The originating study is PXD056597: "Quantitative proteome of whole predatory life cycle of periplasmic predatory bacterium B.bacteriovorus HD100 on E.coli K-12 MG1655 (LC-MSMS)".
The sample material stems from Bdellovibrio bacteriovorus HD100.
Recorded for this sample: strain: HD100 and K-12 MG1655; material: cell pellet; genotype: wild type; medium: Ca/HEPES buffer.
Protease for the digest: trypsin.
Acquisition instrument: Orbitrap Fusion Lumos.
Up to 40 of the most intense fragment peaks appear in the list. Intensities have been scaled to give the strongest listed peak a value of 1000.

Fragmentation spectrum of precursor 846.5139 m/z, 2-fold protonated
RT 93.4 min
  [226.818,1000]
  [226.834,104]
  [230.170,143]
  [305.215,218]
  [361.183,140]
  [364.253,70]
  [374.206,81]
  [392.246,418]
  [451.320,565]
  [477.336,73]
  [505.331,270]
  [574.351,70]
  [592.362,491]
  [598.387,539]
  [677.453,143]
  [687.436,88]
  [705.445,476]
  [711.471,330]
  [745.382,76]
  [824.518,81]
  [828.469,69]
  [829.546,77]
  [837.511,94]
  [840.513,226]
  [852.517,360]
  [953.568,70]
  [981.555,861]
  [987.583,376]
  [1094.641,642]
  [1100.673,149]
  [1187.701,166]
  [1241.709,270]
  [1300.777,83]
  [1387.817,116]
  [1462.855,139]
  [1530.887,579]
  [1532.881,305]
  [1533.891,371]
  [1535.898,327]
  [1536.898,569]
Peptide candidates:
  (tmtpro)-SLSLFELFK(tmtpro) - 0.99
Mods: a TMTpro tag on the N-terminus and a TMTpro tag on K9 | Formula: C69[13C]14H132N12[15N]4O20 | Precursor error: -1.3 ppm | Share of listed intensity explained: 64% | Bonds covered: 8 of 8 | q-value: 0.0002 | Organism: Bdellovibrio bacteriovorus
Peak labels: 981.555 (b6), 1094.641 (b7), 451.320 (y1), 598.387 (y2), 592.362 (b3), 705.445 (b4), 392.246 (b1), 987.583 (y5), 852.517 (b5), 711.471 (y3), 505.331 (b2), 1241.709 (b8), 840.513 (y4), 305.215 (tag ion), 1187.701 (y7), 1100.673 (y6), 677.453 (a4), 837.511 (p-H2O++), 687.436 (b4-H2O), 1300.777 (y8), 824.518 (a5), 477.336 (a2), 364.253 (a1), 574.351 (b3-H2O), 953.568 (a6)